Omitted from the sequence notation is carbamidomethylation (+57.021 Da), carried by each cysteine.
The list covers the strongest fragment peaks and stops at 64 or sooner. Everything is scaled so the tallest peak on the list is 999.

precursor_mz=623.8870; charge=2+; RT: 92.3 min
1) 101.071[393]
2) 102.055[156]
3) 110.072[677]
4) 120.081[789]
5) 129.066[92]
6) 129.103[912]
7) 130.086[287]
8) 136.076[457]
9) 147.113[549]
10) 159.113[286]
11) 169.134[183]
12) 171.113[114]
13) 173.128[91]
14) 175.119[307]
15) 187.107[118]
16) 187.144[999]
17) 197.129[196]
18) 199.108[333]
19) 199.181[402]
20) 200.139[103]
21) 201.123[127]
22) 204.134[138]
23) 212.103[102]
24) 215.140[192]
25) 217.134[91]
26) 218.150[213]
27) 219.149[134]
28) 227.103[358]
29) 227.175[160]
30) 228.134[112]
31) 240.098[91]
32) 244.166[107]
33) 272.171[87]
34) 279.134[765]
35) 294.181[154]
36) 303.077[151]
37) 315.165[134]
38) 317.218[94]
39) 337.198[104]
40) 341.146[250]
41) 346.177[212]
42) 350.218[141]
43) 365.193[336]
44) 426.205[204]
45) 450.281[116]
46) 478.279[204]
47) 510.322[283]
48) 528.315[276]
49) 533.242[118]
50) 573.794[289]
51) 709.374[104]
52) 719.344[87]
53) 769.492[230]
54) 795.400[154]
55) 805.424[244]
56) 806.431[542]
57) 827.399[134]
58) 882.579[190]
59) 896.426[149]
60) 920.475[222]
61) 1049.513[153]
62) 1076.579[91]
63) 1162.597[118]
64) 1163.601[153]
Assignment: AGVHIKLPNLGK
Posterior probability: 0.99
Elemental formula: C57H99N17O14
Monoisotopic mass: 1245.7557 Da
Matched intensity: 34%
Backbone bonds with an ion: 8 of 11
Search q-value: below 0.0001
Protein's organism: Homo sapiens
Neutral mass: 1245.759 Da
Matched peaks: 101.071 [a2], 110.072 [immonium H], 129.066 [b2], 129.103 [y1-H2O], 130.086 [y1-NH3], 147.113 [y1], 187.107 [y2-NH3], 200.139 [a3], 204.134 [y2], 228.134 [b3], 317.218 [y3], 337.198 [a4], 350.218 [int. VHI], 365.193 [b4], 450.281 [a5], 478.279 [b5], 510.322 [y9^2], 528.315 [y5], 769.492 [y7], 882.579 [y8]

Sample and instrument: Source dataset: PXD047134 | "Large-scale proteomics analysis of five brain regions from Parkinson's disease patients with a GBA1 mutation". The biological material was derived from Homo sapiens. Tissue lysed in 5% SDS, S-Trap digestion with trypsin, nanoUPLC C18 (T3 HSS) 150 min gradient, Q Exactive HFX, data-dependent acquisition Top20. Conditions of this sample: material: brain tissue; clinical group: idiopathic Parkinson's disease. The sample was digested using trypsin. Fragmentation: HCD.